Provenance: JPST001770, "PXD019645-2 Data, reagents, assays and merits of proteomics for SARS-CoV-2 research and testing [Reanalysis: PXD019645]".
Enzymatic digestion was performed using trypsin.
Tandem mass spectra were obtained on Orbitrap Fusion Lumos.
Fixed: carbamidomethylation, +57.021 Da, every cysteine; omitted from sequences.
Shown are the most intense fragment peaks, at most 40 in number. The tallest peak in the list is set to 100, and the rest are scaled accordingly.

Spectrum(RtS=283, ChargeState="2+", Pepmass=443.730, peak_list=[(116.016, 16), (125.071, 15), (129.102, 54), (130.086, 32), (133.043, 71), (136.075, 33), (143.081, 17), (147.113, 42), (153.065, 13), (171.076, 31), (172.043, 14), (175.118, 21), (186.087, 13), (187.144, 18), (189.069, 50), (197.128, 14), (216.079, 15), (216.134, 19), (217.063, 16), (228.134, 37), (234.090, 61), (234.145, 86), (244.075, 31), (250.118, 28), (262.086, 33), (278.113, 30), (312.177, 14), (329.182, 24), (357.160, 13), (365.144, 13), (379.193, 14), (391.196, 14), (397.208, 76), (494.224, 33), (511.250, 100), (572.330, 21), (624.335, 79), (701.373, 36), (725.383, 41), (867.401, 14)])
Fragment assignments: 175.118 [y1 +R], 312.177 [y2 +H], 572.330 [y4 +FL], 701.373 [y5 +E], 186.087 [b2 +GQ]
Suggested sequence: GQEFLHR, probability 0.90
Modified residues: none
Theoretical neutral mass: 885.4457 Da
Observed mass: 885.445 Da
Order taken from the database: G1-Q2, F4-L5